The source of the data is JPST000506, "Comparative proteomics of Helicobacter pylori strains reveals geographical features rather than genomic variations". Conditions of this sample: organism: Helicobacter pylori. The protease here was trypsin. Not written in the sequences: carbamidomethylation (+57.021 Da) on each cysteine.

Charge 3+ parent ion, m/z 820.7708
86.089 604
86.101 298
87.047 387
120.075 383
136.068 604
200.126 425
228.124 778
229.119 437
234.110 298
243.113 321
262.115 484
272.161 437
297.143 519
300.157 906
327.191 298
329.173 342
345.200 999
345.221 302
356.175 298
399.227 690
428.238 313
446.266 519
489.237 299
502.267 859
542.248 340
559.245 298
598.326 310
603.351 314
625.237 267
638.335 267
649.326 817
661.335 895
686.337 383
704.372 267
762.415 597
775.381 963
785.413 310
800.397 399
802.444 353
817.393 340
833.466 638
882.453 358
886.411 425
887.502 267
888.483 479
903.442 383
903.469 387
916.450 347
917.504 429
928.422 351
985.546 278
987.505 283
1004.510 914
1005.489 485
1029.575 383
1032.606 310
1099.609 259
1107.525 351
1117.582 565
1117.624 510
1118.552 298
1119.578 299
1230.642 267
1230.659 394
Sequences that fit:
#1 NLNFSQLVLNSLLTQNSQTPTK | 90%
Elemental formula: C107H178N30O36; Calculated monoisotopic mass: 2459.3020 Da; Mass error: -4.6 ppm; Bonds covered: 8 of 21; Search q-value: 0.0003; Precursor neutral mass: 2459.291 Da; Order not shown by the fragments: N1-F4, S5-L9, N10-S11, N16-Q18, T19-K22
Identified fragments:
m/z 446.266: y_4
m/z 775.381: y_7
m/z 903.442: y_8
m/z 1004.510: y_9
m/z 1117.582: y_10
m/z 1230.659: y_11
m/z 489.237: b_4
m/z 1029.575: b_9
m/z 1230.642: b_11
m/z 886.411: y_8-NH3
m/z 559.245: b_5-NH3
m/z 686.337: b_6-H2O
m/z 800.397: b_7-NH3